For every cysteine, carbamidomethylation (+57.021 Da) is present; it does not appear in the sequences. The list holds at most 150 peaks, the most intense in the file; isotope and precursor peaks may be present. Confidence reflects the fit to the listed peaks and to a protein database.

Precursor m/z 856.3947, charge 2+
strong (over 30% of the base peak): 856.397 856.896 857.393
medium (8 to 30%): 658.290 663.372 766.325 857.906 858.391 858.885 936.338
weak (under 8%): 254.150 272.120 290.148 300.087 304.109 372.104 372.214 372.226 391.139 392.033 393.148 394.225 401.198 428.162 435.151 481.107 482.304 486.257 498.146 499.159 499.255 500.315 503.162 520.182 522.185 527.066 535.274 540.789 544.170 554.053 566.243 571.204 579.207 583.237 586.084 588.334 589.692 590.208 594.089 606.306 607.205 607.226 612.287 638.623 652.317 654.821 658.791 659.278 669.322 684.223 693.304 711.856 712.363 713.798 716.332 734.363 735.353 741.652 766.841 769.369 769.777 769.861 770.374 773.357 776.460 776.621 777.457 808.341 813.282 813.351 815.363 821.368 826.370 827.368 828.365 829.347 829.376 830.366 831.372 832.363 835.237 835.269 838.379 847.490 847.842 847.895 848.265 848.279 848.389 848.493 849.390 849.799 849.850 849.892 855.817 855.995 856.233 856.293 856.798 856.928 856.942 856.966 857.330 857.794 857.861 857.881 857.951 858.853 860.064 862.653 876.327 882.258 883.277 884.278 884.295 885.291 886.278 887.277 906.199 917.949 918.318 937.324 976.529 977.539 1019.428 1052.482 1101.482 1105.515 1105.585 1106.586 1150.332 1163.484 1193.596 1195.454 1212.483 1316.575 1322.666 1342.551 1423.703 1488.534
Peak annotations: 304.109 [int. SDT] | 372.226 [y4] | 391.139 [b4] | 500.315 [y5] | 520.182 [b5] | 607.226 [b6] | 652.317 [y12-H2O++] | 663.372 [y6] | 711.856 [y13++] | 712.363 [y13++ isotope] | 769.369 [y14++] | 776.460 [y7] | 777.457 [y7 isotope] | 847.490 [y8] | 847.895 [p-NH3++] | 848.389 [p-NH3++ isotope] | 856.397 [p++] | 856.896 [p++ isotope] | 918.318 [b9-H2O] | 936.338 [b9] | 976.529 [y9] | 977.539 [y9 isotope] | 1105.585 [y10] | 1212.483 [b11]
Best candidate: SSDTESEEALYKPGAK
Estimated probability: 99%
Chemical formula: C72H114N18O30
Precursor mass error: -11.7 ppm
Share of listed intensity explained: 40%
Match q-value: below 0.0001
Precursor neutral mass: 1710.775 Da

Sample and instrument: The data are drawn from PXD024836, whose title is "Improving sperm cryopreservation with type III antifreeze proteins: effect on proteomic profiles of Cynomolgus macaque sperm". Sample details: organism: Macaca fascicularis; material: sperm. Proteolysis was carried out with trypsin. The mass spectrometer was timsTOF Pro.